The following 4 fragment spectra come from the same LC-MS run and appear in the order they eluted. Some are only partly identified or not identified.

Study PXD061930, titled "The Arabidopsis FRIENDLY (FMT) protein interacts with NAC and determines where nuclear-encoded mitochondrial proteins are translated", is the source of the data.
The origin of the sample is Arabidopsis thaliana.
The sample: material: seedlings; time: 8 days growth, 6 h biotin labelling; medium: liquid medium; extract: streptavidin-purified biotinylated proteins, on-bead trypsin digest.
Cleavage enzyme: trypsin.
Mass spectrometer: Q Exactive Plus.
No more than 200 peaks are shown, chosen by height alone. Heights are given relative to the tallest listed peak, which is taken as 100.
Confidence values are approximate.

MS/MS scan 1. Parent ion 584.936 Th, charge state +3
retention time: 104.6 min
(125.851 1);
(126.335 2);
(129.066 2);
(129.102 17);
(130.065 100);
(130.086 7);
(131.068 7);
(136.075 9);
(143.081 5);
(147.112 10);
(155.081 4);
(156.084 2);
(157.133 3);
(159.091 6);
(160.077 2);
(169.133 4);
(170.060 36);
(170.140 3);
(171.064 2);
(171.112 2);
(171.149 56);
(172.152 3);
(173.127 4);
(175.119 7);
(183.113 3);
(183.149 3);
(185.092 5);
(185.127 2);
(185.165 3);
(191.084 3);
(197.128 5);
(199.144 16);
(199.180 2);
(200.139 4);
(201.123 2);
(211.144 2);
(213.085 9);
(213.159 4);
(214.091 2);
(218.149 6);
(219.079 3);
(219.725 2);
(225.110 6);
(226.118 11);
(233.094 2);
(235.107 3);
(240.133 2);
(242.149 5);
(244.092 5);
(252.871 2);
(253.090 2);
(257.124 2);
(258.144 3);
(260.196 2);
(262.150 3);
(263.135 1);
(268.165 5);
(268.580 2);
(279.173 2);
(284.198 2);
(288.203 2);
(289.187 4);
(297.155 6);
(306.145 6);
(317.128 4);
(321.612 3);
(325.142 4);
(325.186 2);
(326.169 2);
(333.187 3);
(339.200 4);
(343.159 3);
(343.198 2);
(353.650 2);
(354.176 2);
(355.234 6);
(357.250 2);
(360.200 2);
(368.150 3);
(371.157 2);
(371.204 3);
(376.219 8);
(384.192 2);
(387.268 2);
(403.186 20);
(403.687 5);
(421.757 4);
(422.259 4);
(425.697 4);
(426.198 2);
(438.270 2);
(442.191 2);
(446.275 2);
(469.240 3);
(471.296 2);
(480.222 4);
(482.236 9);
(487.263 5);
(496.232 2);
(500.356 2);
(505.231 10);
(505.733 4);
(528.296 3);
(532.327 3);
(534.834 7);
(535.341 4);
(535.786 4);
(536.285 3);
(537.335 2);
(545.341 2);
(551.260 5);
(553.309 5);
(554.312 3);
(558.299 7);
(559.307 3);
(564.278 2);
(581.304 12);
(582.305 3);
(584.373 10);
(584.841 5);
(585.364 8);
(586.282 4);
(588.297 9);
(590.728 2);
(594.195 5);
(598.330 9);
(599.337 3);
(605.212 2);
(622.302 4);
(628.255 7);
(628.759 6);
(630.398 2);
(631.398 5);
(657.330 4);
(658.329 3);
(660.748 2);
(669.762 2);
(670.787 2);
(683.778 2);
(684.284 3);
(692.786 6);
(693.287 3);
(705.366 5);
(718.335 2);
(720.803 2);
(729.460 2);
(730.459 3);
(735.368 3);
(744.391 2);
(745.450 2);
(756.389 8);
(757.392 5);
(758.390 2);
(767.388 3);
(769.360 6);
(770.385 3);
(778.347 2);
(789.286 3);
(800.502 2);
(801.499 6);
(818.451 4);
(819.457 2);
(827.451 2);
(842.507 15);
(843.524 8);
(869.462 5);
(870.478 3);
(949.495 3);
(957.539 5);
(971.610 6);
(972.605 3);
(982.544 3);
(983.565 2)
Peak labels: nothing assigned
First choice: no reliable match

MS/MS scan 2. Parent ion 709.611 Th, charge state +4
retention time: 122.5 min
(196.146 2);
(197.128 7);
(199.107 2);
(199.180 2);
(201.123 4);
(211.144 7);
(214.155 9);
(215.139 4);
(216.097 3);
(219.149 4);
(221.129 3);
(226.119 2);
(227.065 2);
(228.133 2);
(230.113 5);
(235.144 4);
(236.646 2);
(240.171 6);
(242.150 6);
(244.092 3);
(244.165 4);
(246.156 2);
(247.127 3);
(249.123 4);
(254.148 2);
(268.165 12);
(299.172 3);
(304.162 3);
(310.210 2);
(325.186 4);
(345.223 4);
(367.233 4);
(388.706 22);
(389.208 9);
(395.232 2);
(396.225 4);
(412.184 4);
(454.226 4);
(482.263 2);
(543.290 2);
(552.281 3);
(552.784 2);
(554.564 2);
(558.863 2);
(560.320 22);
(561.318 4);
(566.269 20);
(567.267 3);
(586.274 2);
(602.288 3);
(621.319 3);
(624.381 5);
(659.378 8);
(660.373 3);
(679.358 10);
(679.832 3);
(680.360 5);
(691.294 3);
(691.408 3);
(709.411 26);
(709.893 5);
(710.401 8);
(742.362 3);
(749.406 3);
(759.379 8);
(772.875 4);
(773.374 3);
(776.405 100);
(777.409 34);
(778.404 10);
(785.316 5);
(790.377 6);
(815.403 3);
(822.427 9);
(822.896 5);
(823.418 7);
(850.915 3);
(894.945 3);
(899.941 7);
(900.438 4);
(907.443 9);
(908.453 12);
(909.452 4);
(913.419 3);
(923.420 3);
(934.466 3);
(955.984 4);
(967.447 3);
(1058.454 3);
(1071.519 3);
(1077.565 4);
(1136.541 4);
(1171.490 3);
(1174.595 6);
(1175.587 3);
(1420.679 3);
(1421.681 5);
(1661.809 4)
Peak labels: nothing assigned
First choice: no confident match

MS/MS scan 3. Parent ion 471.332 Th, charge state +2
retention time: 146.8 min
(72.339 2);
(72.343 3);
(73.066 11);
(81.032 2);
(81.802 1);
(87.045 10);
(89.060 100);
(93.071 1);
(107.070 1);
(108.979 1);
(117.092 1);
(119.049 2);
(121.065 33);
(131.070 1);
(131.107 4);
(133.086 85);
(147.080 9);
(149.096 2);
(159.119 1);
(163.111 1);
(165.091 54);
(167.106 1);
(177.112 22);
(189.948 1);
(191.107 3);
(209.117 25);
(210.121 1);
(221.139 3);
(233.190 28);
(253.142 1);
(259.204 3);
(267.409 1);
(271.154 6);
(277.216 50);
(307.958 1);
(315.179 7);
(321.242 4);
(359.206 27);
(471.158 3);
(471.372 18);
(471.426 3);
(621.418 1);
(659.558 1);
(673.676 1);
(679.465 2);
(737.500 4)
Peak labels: nothing assigned
First choice: no confident match

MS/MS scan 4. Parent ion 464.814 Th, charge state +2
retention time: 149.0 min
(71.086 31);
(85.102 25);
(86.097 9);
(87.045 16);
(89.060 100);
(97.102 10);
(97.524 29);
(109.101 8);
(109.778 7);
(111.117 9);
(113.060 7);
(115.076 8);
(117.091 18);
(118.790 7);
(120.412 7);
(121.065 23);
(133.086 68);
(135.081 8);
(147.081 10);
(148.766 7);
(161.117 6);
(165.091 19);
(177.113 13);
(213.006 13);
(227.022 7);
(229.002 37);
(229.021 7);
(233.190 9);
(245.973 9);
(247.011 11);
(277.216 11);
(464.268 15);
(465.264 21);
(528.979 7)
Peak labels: nothing assigned
First choice: no peptide assigned